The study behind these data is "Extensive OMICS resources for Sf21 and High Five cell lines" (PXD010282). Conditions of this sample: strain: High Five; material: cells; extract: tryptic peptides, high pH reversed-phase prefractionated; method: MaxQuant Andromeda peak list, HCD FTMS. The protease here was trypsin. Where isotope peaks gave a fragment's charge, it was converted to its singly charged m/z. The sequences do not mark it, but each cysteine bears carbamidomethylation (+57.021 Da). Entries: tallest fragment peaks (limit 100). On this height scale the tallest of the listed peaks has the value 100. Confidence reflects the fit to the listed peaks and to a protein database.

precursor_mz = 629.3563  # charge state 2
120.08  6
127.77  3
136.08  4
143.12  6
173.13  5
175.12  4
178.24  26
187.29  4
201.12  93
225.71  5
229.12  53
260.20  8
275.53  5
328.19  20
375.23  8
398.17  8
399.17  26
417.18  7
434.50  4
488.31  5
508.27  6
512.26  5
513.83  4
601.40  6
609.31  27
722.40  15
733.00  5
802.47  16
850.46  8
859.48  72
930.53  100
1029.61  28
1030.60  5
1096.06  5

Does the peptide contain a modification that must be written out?
Modifications to report: none.

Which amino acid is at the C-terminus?
K (lysine).

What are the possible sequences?
#1 DIVAGSNLLDLK, probability 0.99

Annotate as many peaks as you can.
260.20 y2+, 375.23 y3+, 488.31 y4+, 601.40 y5+, 802.47 y7+, 859.48 y8+, 930.53 y9+, 1029.61 y10+, 229.12 b2+, 328.19 b3+, 201.12 a2+

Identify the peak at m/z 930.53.
The identity of the m/z 930.53 peak is y9+: the last 9 residues (AGSNLLDLK), charge 1+.